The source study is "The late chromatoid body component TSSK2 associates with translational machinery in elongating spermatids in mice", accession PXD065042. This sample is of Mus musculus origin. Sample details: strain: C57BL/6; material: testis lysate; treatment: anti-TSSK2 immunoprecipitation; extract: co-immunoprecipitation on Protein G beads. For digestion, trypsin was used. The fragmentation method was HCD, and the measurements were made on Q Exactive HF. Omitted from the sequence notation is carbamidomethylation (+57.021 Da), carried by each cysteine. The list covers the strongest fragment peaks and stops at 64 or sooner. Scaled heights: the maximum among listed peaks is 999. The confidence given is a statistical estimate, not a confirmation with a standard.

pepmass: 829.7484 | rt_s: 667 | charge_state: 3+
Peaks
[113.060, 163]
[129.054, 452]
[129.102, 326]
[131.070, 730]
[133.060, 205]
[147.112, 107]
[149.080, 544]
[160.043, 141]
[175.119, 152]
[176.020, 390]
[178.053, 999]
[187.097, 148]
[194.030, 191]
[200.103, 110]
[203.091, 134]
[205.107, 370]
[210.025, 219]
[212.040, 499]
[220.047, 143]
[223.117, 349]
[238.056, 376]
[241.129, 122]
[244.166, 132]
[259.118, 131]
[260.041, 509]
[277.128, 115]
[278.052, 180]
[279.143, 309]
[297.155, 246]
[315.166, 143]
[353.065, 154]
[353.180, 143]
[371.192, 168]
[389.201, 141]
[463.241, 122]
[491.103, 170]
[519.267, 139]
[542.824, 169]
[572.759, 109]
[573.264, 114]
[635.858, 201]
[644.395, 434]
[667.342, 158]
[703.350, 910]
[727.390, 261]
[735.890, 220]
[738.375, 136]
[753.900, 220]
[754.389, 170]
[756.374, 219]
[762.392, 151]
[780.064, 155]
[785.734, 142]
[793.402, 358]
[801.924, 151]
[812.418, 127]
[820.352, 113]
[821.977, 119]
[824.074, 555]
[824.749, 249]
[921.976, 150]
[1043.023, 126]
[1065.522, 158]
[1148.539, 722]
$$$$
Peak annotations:
133.06 y1
542.82 b11 2+
635.86 b13 2+
735.89 b15 2+
793.40 b16 2+
921.98 b18 2+
1043.02 b20 2+
727.39 b15-NH3 2+
824.07 precursor-NH3 3+
Sequences that fit:
1) GPARPRPAPAIGEAEDKENQQAAN 0.90
PTMs: none
Elemental formula: C103H167N35O37
Calculated mass: 2486.2262 Da
Bonds covered: 7 of 23
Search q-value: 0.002